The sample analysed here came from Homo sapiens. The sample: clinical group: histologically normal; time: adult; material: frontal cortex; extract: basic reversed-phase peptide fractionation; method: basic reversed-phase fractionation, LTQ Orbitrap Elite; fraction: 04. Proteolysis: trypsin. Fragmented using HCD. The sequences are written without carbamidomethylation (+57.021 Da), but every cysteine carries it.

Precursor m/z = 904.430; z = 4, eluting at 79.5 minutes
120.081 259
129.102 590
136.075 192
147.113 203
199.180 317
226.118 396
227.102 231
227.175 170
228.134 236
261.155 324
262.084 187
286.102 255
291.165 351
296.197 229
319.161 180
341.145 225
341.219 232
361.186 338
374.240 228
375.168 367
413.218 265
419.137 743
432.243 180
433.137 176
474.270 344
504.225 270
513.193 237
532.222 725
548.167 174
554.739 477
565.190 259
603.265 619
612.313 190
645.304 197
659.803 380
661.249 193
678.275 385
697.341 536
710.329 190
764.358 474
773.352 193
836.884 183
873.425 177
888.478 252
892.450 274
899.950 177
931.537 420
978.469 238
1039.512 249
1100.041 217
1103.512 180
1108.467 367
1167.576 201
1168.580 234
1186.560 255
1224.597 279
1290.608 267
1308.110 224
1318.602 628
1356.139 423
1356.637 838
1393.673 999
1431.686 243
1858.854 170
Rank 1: SSEM[Oxidation]NILIPQDGDYREFPIPEQFKTAWDGSK
Match probability: 0.90
PTMs: oxidation on M4
Calculated mass: 3613.7035 Da
Matched intensity: 44%
Cleavages seen: 11 of 30
Source protein: Adenylyl cyclase-associated protein 2 (CAP2, P40123)
Taxon: Homo sapiens
Precursor neutral mass: 3613.691 Da
Residues the ladder does not order: S1-N5, P9-D13, Y14-I19, P20-E21, T25-D28, G29-S30
Fragment matches:
120.081 259 immonium F
129.102 590 y1-18
136.075 192 immonium Y
147.113 203 y1
199.180 317 none
226.118 396 none
227.102 231 none
227.175 170 none
228.134 236 none
261.155 324 none
262.084 187 none
286.102 255 b3-18
291.165 351 y3
296.197 229 none
319.161 180 none
341.145 225 internal PQD
341.219 232 internal NIL
361.186 338 none
374.240 228 none
375.168 367 internal M[Oxidation]NI
413.218 265 none
419.137 743 none
432.243 180 none
433.137 176 b4-18
474.270 344 none
504.225 270 none
513.193 237 internal PQDGD
532.222 725 none
548.167 174 b5-17
554.739 477 none
565.190 259 b5
603.265 619 none
612.313 190 none
645.304 197 y6-18
659.803 380 none
661.249 193 b6-17
678.275 385 b6
697.341 536 y12^2
710.329 190 none
764.358 474 y7
773.352 193 b7-18
836.884 183 none
873.425 177 none
888.478 252 none
892.450 274 y8
899.950 177 none
931.537 420 none
978.469 238 none
1039.512 249 y9
1100.041 217 y18^2
1103.512 180 none
1108.467 367 none
1167.576 201 y10
1168.580 234 y10 13C
1186.560 255 none
1224.597 279 none
1290.608 267 none
1308.110 224 none
1318.602 628 none
1356.139 423 y23^2
1356.637 838 y23^2 13C
1393.673 999 y12
1431.686 243 none
1858.854 170 none